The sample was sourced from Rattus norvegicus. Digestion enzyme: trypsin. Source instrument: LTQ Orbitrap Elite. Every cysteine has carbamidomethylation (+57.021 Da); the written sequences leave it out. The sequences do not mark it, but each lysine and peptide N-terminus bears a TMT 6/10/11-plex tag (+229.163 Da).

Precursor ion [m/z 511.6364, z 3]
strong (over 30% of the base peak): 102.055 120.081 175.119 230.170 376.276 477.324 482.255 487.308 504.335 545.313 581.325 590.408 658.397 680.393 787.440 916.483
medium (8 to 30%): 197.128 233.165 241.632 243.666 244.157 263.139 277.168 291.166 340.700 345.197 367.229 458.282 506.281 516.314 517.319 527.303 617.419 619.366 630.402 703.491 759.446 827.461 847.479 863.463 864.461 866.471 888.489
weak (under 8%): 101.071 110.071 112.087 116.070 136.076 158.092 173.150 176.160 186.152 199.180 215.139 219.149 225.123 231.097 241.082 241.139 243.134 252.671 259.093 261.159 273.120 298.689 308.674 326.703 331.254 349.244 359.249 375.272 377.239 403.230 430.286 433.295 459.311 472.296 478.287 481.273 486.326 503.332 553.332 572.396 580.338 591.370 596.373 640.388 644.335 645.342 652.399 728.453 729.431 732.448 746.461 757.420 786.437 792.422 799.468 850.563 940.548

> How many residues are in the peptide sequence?
Number of residues: 9.

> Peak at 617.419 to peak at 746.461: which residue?
Here the gap is 129.042, a match for glutamate (E) with its residue mass of 129.043.

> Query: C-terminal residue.
Lysine, i.e. K.

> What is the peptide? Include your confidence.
{"DLSLEEIQK": "99%"}

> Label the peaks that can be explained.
{"504.335": "y2", "376.276": "y1", "545.313": "b3", "787.440": "b5", "230.170": "tag ion", "916.483": "b6", "658.397": "b4", "102.055": "imm E", "487.308": "y2-NH3", "527.303": "b3-H2O", "617.419": "y3", "345.197": "b1", "458.282": "b2", "630.402": "a4", "888.489": "a6", "244.157": "y2-NH3 2+", "517.319": "a3", "759.446": "a5", "640.388": "b4-H2O", "101.071": "imm Q", "486.326": "y2-H2O", "430.286": "a2", "746.461": "y4", "252.671": "y2 2+", "728.453": "y4-H2O", "729.431": "y4-NH3", "359.249": "y1-NH3"}

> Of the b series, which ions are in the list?
b1, b2, b3, b4, b5 and b6.

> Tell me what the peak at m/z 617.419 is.
m/z 617.419 is y3: the last 3 residues (IQK), charge 1+.

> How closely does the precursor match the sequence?
Calculated m/z 511.6360 implies an error of +0.7 ppm.